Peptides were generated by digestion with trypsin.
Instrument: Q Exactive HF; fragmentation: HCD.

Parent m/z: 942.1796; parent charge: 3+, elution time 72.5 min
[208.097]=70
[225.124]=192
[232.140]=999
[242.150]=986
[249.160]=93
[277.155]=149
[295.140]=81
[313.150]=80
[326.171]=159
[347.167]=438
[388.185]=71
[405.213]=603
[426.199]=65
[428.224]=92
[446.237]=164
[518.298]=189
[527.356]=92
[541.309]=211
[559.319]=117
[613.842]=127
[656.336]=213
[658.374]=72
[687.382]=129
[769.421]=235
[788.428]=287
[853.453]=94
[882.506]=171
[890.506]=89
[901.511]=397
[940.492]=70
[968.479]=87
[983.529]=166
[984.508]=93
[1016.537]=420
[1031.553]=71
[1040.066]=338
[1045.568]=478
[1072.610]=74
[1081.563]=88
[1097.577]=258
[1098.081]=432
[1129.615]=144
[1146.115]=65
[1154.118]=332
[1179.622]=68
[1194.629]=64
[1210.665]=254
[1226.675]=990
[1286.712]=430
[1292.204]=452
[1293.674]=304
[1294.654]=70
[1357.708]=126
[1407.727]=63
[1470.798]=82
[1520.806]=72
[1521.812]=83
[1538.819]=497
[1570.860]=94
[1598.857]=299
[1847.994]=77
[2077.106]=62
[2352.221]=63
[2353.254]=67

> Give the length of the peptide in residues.
Number of residues: 25.

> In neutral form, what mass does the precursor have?
2823.517 Da, where the mass equals 3 times (m/z − 1.00728).

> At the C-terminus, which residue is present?
Arginine, i.e. R.

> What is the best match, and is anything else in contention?
LQYLIDLGRVDPSQPIDLTQLVN[Deamidated]GR - 99%

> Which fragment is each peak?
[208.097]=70 ?
[225.124]=192 b2-NH3
[232.140]=999 y2
[242.150]=986 b2
[249.160]=93 int YL-CO
[277.155]=149 int YL
[295.140]=81 int PSQ-H2O
[313.150]=80 int PSQ
[326.171]=159 int PID
[347.167]=438 y3
[388.185]=71 b3-NH3
[405.213]=603 b3
[426.199]=65 ?
[428.224]=92 y4-H2O
[446.237]=164 y4
[518.298]=189 b4
[527.356]=92 ?
[541.309]=211 ?
[559.319]=117 y5
[613.842]=127 y11 2+
[656.336]=213 ?
[658.374]=72 ?
[687.382]=129 y6
[769.421]=235 ?
[788.428]=287 y7
[853.453]=94 ?
[882.506]=171 ?
[890.506]=89 ?
[901.511]=397 y8
[940.492]=70 ?
[968.479]=87 ?
[983.529]=166 y18 2+
[984.508]=93 ?
[1016.537]=420 y9
[1031.553]=71 y19-NH3 2+
[1040.066]=338 y19 2+
[1045.568]=478 ?
[1072.610]=74 b9
[1081.563]=88 ?
[1097.577]=258 y20 2+
[1098.081]=432 y20 2+ isotope
[1129.615]=144 y10
[1146.115]=65 ?
[1154.118]=332 y21 2+
[1179.622]=68 ?
[1194.629]=64 ?
[1210.665]=254 y22 2+
[1226.675]=990 y11
[1286.712]=430 b11
[1292.204]=452 y23 2+
[1293.674]=304 ?
[1294.654]=70 ?
[1357.708]=126 ?
[1407.727]=63 ?
[1470.798]=82 b13
[1520.806]=72 y14-H2O
[1521.812]=83 y14-H2O isotope
[1538.819]=497 y14
[1570.860]=94 a14
[1598.857]=299 b14
[1847.994]=77 ?
[2077.106]=62 ?
[2352.221]=63 ?
[2353.254]=67 ?

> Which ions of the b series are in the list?
b2, b3, b4, b9, b11, b13 and b14.

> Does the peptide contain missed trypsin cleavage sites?
Number missed: 1, directly after R9.

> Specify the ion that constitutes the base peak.
At m/z 232.140 the ion is y2, which denotes the last 2 residues (GR), charge 1+.

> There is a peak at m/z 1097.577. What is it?
m/z 1097.577 represents y20 2+, namely the last 20 residues (DLGRVDPSQPIDLTQLVNGR), charge 2+.